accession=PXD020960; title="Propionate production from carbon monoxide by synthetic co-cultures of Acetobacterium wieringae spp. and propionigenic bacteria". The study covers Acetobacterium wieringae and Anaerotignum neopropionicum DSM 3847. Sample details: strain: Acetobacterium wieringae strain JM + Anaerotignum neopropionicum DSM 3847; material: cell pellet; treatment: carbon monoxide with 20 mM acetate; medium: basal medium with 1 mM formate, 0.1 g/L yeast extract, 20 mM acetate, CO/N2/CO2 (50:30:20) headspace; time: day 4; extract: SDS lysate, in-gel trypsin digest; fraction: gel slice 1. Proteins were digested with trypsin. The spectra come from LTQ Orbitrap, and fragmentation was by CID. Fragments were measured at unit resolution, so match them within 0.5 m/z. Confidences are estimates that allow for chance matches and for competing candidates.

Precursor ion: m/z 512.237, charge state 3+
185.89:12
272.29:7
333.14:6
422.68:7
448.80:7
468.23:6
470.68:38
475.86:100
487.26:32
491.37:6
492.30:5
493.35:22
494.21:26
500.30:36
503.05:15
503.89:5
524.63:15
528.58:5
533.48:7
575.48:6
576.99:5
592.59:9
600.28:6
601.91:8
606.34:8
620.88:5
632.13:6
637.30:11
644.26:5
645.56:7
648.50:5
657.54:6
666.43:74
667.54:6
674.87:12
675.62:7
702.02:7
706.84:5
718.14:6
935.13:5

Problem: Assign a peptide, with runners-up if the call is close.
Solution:
1. NAFEDPC[Carbamidomethyl]TLTNPR (secure)

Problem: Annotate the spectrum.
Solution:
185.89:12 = b2
272.29:7 = y2
333.14:6 = b3
422.68:7 = ?
448.80:7 = ?
468.23:6 = b8^2+
470.68:38 = y8-18^2+
475.86:100 = ?
487.26:32 = y4
491.37:6 = ?
492.30:5 = ?
493.35:22 = ?
494.21:26 = ?
500.30:36 = ?
503.05:15 = ?
503.89:5 = ?
524.63:15 = b9^2+
528.58:5 = ?
533.48:7 = ?
575.48:6 = b10^2+
576.99:5 = ?
592.59:9 = ?
600.28:6 = y5
601.91:8 = y10^2+
606.34:8 = ?
620.88:5 = ?
632.13:6 = ?
637.30:11 = ?
644.26:5 = ?
645.56:7 = ?
648.50:5 = ?
657.54:6 = ?
666.43:74 = y11-18^2+
667.54:6 = ?
674.87:12 = ?
675.62:7 = y11^2+
702.02:7 = ?
706.84:5 = ?
718.14:6 = ?
935.13:5 = ?